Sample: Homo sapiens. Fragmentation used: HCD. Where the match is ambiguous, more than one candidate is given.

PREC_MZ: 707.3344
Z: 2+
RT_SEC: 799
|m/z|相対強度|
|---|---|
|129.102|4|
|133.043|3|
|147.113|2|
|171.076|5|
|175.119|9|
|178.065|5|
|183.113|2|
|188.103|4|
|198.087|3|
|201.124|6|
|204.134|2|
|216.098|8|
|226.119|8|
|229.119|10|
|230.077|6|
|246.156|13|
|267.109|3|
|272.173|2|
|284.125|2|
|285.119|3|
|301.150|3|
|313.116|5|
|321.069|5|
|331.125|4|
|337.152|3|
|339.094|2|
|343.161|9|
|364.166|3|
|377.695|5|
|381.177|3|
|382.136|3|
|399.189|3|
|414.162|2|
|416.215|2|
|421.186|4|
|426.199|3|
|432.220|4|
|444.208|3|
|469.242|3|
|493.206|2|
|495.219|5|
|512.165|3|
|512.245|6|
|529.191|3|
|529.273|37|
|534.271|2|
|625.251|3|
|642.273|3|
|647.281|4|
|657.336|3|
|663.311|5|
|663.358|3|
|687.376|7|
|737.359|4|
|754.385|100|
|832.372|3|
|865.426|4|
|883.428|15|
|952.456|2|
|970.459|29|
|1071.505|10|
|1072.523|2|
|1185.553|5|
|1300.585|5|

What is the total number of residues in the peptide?
Peptide length = 13 residues.

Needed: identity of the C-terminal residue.
Arginine, i.e. R.

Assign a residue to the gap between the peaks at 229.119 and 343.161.
Difference 114.042, in line with asparagine (N) (residue mass 114.043).

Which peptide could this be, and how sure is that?
1. LDNTSEPQPGEAR	firm

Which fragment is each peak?
ion	m/z
y1	175.119
y2	246.156
y4	432.220
y5	529.273
y6	657.336
y7	754.385
y7^2	377.695
y8	883.428
y9	970.459
y10	1071.505
y11	1185.553
y12	1300.585
b2	229.119
b3	343.161
b4	444.208
y5-NH3	512.245
y7-NH3	737.359
y9-H2O	952.456
b4-H2O	426.199
b6-H2O	642.273
a2	201.124
a4	416.215
int NT-CO	188.103
int NT-H2O	198.087
int NT	216.098
int PQ	226.119
int DN	230.077
int PGE	284.125
int DNT-H2O	313.116
int DNT	331.125

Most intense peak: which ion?
m/z 754.385: y7, the last 7 residues (PQPGEAR), charge 1+.

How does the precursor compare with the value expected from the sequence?
Error in ppm: +0.8 (calculated m/z 707.3339).